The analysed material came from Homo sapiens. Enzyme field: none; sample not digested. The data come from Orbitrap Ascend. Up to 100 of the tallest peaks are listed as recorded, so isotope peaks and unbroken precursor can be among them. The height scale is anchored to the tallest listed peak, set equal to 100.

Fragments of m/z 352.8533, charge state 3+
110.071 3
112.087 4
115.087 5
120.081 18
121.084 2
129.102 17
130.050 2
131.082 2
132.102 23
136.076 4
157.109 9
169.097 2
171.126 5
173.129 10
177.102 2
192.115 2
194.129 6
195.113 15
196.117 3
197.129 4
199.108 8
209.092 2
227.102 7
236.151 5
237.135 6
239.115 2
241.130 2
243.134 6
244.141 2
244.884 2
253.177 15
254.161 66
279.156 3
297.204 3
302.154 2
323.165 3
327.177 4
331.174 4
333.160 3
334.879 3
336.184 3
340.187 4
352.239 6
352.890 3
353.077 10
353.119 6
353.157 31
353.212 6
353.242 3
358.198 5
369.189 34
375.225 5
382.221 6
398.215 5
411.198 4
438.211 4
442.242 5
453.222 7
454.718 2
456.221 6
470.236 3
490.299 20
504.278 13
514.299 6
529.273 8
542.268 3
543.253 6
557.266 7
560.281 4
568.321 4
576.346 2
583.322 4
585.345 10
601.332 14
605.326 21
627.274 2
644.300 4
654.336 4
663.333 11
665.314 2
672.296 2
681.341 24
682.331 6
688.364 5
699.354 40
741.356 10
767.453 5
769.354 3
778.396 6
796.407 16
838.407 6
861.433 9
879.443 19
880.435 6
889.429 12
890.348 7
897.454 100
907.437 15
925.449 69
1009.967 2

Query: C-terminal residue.
L/I (leucine or isoleucine).

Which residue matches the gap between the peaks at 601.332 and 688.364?
The gap amounts to 87.032; the matching residue is serine (S) at residue mass 87.032.

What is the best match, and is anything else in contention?
RPDSSRPEL
Confidence in the match: almost certain, 99%

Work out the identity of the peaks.
112.087 imm. R-17 | 132.102 y1 | 199.108 PE-28 internal | 209.092 PE-18 internal | 227.102 PE internal | 236.151 b2-18 | 237.135 b2-17 | 243.134 y2-18 | 244.141 SR internal | 254.161 b2 | 331.174 SSR internal | 340.187 y3-18 | 358.198 y3 | 369.189 b3 | 438.211 b4-18 | 454.718 b8-17^2 | 456.221 b4 | 470.236 SRPE internal | 514.299 y4 | 543.253 b5 | 583.322 y5-18 | 601.332 y5 | 681.341 b6-18 | 682.331 b6-17 | 688.364 y6 | 699.354 b6 | 778.396 b7-18 | 796.407 b7 | 897.454 a8 | 907.437 b8-18 | 925.449 b8

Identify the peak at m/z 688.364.
m/z: 688.364 | Ion: y6 | Description: the last 6 residues (SSRPEL), charge 1+

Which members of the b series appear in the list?
b2, b3, b4, b5, b6, b7 and b8.

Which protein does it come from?
Glycosyltransferase 8 domain-containing protein 2 (GLT8D2, Q9H1C3), residues 123 to 131.